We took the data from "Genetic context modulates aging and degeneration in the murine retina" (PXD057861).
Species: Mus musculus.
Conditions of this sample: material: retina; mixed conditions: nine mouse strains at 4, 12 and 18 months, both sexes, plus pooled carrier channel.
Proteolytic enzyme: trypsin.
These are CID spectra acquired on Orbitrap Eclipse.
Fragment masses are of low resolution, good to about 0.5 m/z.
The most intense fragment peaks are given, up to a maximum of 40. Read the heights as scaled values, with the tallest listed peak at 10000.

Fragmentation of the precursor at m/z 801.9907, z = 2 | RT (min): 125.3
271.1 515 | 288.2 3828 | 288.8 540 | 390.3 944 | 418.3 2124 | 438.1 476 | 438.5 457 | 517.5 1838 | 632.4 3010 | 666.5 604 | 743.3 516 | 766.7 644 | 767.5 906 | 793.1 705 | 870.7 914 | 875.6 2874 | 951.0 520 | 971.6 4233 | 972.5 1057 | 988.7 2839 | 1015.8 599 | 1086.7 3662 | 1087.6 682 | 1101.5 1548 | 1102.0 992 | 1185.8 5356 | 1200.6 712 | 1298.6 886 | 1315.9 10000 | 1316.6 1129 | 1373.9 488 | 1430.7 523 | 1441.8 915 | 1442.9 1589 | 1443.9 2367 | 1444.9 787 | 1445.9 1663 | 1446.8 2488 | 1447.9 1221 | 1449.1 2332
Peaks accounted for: 288.2 y2, 870.7 y8, 971.6 y9, 1086.7 y10, 1185.8 y11, 418.3 b1, 517.5 b2, 632.4 b3, 875.6 b6, 988.7 b7, 1101.5 b8, 1200.6 b9, 1315.9 b10, 271.1 y2-NH3, 390.3 a1, 793.1 p-H2O²⁺, 972.5 y9+i, 1087.6 y10+i
Rank 1: (tmtpro)-LVDTAALIVDLR [0.99]
Modified residues: a TMTpro tag on the N-terminus
Elemental formula: C66[13C]7H128N16[15N]2O21
Precursor error: -0.5 ppm
Share of listed intensity explained: 67%
Cleavages seen: 9 of 11
Taxon: Mus musculus
Precursor neutral mass: 1601.967 Da